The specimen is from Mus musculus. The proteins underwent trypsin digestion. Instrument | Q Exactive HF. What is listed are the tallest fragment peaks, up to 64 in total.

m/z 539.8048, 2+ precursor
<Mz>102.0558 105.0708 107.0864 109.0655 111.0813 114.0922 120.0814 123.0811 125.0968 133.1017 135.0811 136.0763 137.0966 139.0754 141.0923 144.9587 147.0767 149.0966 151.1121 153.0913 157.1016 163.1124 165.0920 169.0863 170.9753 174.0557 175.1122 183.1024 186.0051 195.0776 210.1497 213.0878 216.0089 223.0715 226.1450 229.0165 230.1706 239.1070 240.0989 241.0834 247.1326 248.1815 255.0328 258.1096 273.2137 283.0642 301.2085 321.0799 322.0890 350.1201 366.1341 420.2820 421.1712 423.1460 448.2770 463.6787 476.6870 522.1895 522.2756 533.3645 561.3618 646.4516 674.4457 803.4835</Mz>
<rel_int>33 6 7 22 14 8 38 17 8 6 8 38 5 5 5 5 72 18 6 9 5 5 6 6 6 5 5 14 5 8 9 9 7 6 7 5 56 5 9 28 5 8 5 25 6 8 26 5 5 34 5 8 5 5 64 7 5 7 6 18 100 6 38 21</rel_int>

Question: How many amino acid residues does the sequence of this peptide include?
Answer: A total of 7 residues.

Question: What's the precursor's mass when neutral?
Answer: Take the m/z, subtract 1.00728, multiply what remains by 2, and you get 1077.595 Da.

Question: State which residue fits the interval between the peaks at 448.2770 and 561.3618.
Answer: It works out to 113.0848, which fits leucine or isoleucine (L/I) (residue mass 113.0841).

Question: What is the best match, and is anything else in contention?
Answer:
* (tmt)-AFLIEEQ (high, 95%)

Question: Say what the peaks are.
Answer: 561.3618 is b(3), 147.0767 is y(1), 448.2770 is b(2), 230.1706 is tag ion, 674.4457 is b(4), 120.0814 is F immonium, 102.0558 is E immonium, 301.2085 is b(1), 258.1096 is y(2)-18, 803.4835 is b(5), 533.3645 is a(3), 420.2820 is a(2), 273.2137 is a(1), 646.4516 is a(4)

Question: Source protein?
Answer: Large ribosomal subunit protein eL34 (Rpl34, Q9D1R9), residues 94 to 100.